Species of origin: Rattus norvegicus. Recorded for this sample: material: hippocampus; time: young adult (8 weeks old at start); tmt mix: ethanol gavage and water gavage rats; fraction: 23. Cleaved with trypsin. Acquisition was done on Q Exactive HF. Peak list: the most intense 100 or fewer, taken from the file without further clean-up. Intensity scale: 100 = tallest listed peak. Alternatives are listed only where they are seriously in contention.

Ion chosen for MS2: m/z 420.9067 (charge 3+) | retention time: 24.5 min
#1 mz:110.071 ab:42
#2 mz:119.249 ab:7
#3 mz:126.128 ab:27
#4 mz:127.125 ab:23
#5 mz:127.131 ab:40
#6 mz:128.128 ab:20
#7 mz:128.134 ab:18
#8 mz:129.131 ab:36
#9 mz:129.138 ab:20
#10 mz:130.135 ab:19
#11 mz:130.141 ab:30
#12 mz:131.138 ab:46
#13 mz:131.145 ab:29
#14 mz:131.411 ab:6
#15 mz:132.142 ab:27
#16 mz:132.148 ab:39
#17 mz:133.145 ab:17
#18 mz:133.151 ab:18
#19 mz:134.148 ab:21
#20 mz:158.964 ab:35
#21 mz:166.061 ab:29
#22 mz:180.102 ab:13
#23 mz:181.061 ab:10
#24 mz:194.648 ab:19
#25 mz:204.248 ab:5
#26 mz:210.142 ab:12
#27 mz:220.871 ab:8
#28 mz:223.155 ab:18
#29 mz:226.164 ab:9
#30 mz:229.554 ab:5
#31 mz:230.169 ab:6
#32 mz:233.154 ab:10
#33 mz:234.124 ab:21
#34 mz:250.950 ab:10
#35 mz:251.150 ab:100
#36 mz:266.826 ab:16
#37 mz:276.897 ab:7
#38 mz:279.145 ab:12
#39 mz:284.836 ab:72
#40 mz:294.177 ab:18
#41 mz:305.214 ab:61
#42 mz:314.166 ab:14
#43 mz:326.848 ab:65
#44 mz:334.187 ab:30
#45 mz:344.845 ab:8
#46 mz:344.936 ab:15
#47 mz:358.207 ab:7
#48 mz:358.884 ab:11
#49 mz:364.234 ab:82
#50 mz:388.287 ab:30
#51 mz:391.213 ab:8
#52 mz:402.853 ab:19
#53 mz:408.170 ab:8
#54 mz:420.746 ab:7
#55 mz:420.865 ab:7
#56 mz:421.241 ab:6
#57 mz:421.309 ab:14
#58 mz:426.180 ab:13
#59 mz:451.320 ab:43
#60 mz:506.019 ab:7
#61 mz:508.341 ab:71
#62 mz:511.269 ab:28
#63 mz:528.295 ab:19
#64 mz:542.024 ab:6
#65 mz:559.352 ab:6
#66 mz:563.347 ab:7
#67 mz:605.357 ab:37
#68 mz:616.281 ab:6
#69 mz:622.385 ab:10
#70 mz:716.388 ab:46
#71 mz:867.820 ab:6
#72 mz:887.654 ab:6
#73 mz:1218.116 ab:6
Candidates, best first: {"IHLM[Oxidation]QNGK[TMTpro]": 0.99}
PTMs: oxidation on M4 and a TMTpro tag on K8 | Formula: C48[13C]7H94N14[15N]2O15S | Error: +0.1 ppm | Explained intensity: 57% | Cleavages seen: 6 of 7 | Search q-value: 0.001
Peak annotations:
  451.320 y(1)+
  226.164 y(1)++
  508.341 y(2)+
  622.385 y(3)+
  251.150 b(2)+
  364.234 b(3)+
  511.269 b(4)+
  605.357 y(3)-NH3+
  223.155 a(2)+
  110.071 imm(H)
  305.214 tag ion
  126.128 reporter ion
  127.125 reporter ion
  127.131 reporter ion
  128.128 reporter ion
  128.134 reporter ion
  129.131 reporter ion
  129.138 reporter ion
  130.135 reporter ion
  130.141 reporter ion
  131.138 reporter ion
  131.145 reporter ion
  132.142 reporter ion
  132.148 reporter ion
  133.145 reporter ion
  133.151 reporter ion
  134.148 reporter ion